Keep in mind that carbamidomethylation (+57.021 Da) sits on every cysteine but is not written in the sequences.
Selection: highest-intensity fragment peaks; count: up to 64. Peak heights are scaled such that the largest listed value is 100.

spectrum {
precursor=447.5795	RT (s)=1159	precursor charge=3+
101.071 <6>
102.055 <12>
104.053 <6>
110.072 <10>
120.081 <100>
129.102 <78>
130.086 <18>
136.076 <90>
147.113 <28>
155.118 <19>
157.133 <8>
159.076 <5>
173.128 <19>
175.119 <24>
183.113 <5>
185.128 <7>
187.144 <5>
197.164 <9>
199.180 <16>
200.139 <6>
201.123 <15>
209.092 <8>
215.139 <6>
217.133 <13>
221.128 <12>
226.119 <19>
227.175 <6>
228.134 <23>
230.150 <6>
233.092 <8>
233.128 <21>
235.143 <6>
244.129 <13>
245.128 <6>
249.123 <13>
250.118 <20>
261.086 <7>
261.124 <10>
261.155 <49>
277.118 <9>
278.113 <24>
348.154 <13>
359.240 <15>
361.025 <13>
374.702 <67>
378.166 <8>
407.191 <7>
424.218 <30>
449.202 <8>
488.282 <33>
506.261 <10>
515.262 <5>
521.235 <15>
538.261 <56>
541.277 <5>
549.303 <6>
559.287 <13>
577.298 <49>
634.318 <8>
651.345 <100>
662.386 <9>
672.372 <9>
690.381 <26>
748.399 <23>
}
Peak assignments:
147.113,y1+ +K
261.155,y2+ +N
424.218,y3+ +Y
538.261,y4+ +N
651.345,y5+ +L
230.150,b2+ +KT
506.261,b4+ +FE
577.298,b5+ +A
690.381,b6+ +L
129.102,y1-H2O+
130.086,y1-NH3+
244.129,y2-NH3+
407.191,y3-NH3+
521.235,y4-NH3+
261.124,y4-NH3++
634.318,y5-NH3+
559.287,b5-H2O+
672.372,b6-H2O+
549.303,a5+
662.386,a6+
157.133,int. AL-CO
185.128,int. AL
199.180,int. LL-CO
200.139,int. LN-CO
221.128,int. TF-CO
227.175,int. LL
228.134,int. LN
249.123,int. TF
250.118,int. NY-CO
277.118,int. FE
278.113,int. NY
348.154,int. FEA
378.166,int. TFE
449.202,int. TFEA
102.055,imm(E)
120.081,imm(F)
136.076,imm(Y)
Best candidate: KTFEALLNYNK (prob. 99%)
Molecular formula: C62H97N15O18; Mass error: +2.3 ppm; Cleavages seen: 8 of 10; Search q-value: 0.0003; Neutral mass: 1339.717 Da; Order taken from the database: K1-T2, F3-E4

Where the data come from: Proteolysis was carried out with trypsin. For these measurements the instrument was Q Exactive and fragmentation was done by HCD.